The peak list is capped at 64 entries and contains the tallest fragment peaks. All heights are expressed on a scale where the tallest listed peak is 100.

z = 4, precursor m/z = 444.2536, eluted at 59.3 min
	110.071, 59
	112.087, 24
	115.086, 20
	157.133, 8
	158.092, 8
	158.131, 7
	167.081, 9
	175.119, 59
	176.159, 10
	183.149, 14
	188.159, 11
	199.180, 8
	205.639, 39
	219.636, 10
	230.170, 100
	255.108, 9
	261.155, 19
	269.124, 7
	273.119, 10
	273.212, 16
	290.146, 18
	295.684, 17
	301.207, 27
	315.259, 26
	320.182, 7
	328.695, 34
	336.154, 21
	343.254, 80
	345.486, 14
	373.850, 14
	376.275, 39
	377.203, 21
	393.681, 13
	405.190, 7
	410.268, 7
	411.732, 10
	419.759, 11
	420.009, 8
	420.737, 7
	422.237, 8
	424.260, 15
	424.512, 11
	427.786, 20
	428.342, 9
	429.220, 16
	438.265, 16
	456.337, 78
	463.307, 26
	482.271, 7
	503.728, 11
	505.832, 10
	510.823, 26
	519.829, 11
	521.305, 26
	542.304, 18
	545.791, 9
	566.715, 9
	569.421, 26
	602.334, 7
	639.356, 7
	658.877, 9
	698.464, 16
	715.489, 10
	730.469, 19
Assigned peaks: 175.119 = y1; 290.146 = y2; 328.695 = y5(2+); 343.254 = b1; 456.337 = b2; 569.421 = b3; 698.464 = b4; 427.786 = b5(2+); 158.092 = y1-NH3; 273.119 = y2-NH3; 429.220 = y3-NH3; 542.304 = y4-NH3; 639.356 = y5-NH3; 320.182 = y5-NH3(2+); 411.732 = y7-H3PO4(2+); 510.823 = b7-H3PO4(2+); 315.259 = a1; 428.342 = a2; 419.759 = prec-H3PO4(4+); 482.271 = int(PIRD); 112.087 = immonium R-NH3; 230.170 = whole tag; 420.009 = prec-H3PO4(4+) 13C
Leading candidate: [+229.1629]-LLLERPS[+79.9663]PIRDR
Match probability: 99%
Intensity explained: 49%
From protein: RNA-binding protein 15 (RBM15, Q96T37)
Protein positions: 694-705
Observed mass: 1772.985 Da
Residues the ladder does not order: P6-S7, P8-R10

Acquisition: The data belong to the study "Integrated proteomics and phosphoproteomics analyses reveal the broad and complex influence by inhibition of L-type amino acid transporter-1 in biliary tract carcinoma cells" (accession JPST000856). Sample species: Homo sapiens. The digesting enzyme was trypsin. The measurements were made on Q Exactive.